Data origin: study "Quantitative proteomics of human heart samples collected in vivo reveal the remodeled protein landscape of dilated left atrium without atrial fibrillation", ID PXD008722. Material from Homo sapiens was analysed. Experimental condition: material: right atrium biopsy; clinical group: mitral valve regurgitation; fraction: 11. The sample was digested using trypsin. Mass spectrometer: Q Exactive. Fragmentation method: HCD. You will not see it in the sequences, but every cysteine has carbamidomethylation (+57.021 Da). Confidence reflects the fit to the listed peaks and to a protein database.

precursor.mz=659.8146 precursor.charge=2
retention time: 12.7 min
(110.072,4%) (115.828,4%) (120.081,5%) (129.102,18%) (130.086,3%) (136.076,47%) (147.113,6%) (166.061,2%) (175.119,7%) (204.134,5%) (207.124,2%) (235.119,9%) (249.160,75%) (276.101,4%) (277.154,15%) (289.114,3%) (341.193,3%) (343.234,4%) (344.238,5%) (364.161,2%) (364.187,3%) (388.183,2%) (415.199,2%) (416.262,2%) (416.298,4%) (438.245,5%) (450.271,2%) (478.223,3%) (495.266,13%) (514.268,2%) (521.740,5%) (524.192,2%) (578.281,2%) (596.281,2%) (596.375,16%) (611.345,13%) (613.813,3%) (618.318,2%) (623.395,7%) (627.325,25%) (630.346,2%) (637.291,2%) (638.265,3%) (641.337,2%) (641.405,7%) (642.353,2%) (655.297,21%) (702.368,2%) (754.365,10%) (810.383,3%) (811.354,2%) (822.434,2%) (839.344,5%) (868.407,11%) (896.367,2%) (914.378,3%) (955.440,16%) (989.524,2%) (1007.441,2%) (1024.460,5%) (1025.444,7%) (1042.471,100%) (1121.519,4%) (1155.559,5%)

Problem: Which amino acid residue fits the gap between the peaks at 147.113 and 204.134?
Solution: The distance between the peaks is 57.021, which fits the residue mass of glycine (G), 57.021.

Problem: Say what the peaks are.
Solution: 147.113 (y1), 204.134 (y2), 341.193 (y3), 438.245 (y4), 495.266 (y5), 655.297 (y6), 754.365 (y7), 868.407 (y8), 955.440 (y9), 478.223 (y9++), 1042.471 (y10), 521.740 (y10++), 1155.559 (y11), 578.281 (y11++), 277.154 (b2), 364.187 (b3), 129.102 (y1-H2O), 130.086 (y1-NH3), 638.265 (y6-NH3), 1024.460 (y10-H2O), 1025.444 (y10-NH3), 249.160 (a2), 207.124 (PH-CO internal), 235.119 (PH internal), 289.114 (SSN internal), 388.183 (SSNV internal), 110.072 (imm H), 136.076 (imm Y)

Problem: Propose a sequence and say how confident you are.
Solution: YISSNVCGPHGK (confidence 0.99)